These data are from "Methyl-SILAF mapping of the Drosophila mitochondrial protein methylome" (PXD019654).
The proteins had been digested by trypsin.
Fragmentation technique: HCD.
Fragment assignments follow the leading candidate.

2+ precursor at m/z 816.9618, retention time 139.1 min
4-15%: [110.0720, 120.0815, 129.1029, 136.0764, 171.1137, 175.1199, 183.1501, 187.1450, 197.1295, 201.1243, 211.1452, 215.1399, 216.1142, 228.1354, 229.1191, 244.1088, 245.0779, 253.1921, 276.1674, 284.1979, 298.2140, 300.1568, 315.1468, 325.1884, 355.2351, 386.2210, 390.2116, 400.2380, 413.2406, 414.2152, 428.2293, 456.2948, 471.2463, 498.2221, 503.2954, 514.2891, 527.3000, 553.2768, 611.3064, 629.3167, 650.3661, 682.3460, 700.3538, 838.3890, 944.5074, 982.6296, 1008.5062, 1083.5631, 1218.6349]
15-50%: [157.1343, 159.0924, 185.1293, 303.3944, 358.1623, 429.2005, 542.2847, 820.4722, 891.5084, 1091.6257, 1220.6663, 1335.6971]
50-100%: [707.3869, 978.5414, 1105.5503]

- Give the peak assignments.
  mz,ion
175.1199,y1
276.1674,y2
390.2116,y3
503.2954,y4
650.3661,y5
707.3869,y6
820.4722,y7
891.5084,y8
978.5414,y9
1091.6257,y10
1220.6663,y11
1335.6971,y12
185.1293,b2
298.2140,b3
413.2406,b4
542.2847,b5
157.1343,a2
514.2891,a5
171.1137,int LG
201.1243,int LS
228.1354,int LN
229.1191,int ID
245.0779,int DE
300.1568,int AID
358.1623,int IDE
429.2005,int AIDE
471.2463,int IDEL
120.0815,imm(F)

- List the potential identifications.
  LAIDELSALGFLNTR (90%)